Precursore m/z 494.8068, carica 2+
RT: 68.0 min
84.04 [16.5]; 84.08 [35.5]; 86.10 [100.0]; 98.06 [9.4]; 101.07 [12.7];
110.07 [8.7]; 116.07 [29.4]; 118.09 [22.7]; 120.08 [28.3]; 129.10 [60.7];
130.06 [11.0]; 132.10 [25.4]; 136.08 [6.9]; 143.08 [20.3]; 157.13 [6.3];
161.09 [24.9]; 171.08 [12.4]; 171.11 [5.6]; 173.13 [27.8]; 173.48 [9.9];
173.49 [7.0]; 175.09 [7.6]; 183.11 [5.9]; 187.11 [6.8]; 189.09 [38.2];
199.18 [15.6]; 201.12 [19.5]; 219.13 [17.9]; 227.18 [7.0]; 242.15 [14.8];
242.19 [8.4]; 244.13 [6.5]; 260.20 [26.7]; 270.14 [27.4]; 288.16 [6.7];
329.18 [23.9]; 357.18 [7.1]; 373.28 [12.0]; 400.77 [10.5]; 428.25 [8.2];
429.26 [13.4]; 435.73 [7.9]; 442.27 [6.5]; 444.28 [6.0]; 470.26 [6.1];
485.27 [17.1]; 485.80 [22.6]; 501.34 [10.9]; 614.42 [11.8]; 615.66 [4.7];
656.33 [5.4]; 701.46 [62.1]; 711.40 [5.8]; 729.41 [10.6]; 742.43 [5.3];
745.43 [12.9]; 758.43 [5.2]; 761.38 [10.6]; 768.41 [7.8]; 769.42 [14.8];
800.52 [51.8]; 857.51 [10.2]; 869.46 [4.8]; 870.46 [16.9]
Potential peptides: {"STVSIQIKL": "very high, 99%"}
Mods: none | Chemical formula: C44H81N11O14 | Calculated mass: 987.5964 Da | Matched intensity: 63% | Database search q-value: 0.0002 | From protein: Protein O-GlcNAcase (OGA, O60502) | Organism: Homo sapiens | Measured neutral mass: 987.599 Da
Matched peaks:
- 86.10: L/I immonium
- 701.46: y6+
- 800.52: y7+
- 189.09: b2+
- 84.08: K-NH3 immonium
- 173.13: int(TV-CO)
- 270.14: b3-H2O+
- 260.20: y2+
- 132.10: y1+
- 161.09: a2+
- 329.18: int(SIQ)
- 485.80: p-H2O++
- 201.12: int(TV)
- 84.04: Q-NH3 immonium
- 242.15: int(IQ)
- 429.26: b8++
- 101.07: Q immonium
- 171.08: b2-H2O+
- 373.28: y3+
- 614.42: y5+
- 501.34: y4+
- 729.41: b7+
- 400.77: y7++
- 857.51: b8+
- 242.19: y2-H2O+
- 428.25: int(VSIQ)
- 357.18: b4-H2O+
- 187.11: int(VS)
- 288.16: b3+
- 442.27: int(SIQI)
- 470.26: b5-H2O+
- 183.11: int(TV-H2O)
- 711.40: b7-H2O+

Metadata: The sample was sourced from Homo sapiens. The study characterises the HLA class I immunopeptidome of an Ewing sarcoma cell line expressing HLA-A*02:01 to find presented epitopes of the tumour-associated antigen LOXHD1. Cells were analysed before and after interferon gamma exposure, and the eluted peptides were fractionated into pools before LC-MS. Sample details: run type: fraction series; strain: SK-N-MC expressing HLA-A*02:01; material: cells; health: Ewing sarcoma; treatment: interferon gamma; dose: 100 IU/mL; time: 24 h; extract: HLA class I peptides (bb7.2 immunoprecipitation); fraction: 5. Protease: none. The instrument was Orbitrap Fusion, and the fragmentation method was HCD.